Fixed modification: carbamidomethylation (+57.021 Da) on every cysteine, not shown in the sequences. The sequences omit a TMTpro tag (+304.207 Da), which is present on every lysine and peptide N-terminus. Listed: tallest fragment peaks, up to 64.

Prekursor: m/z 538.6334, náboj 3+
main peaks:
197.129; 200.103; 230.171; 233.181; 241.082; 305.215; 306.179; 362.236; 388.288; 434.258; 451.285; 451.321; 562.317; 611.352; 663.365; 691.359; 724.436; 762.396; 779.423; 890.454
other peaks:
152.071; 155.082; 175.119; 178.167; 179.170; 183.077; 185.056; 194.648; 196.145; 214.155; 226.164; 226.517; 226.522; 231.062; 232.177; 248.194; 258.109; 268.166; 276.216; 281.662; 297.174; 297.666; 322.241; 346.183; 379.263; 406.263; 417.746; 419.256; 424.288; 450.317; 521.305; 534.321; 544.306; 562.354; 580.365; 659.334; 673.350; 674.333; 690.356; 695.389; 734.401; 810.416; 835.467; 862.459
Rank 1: EQEAQICK
Estimated probability: 0.99
Modifications: only the fixed ones
Formula: C56[13C]14H118N14[15N]4O22S
Calculated mass: 1612.8740 Da
Precursor error: +2.7 ppm
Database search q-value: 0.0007
Fragment annotation: y1+ = 451.321, y1++ = 226.164, y2+ = 611.352, y2++ = 306.179, y3+ = 724.436, b1+ = 434.258, b2+ = 562.317, b3+ = 691.359, b4+ = 762.396, b5+ = 890.454, y2-NH3++ = 297.666, y4-NH3+ = 835.467, b2-H2O+ = 544.306, b3-H2O+ = 673.350, b3-NH3+ = 674.333, a1+ = 406.263, a2+ = 534.321, a3+ = 663.365, a4+ = 734.401, a5+ = 862.459, int AQ = 200.103, int QE = 258.109, whole tag = 305.215

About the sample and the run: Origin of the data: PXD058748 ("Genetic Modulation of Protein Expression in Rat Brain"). Species sampled: Rattus norvegicus. Sample details: material: whole brain. Digestion protease: trypsin. MS/MS on Orbitrap Fusion, fragmentation by HCD.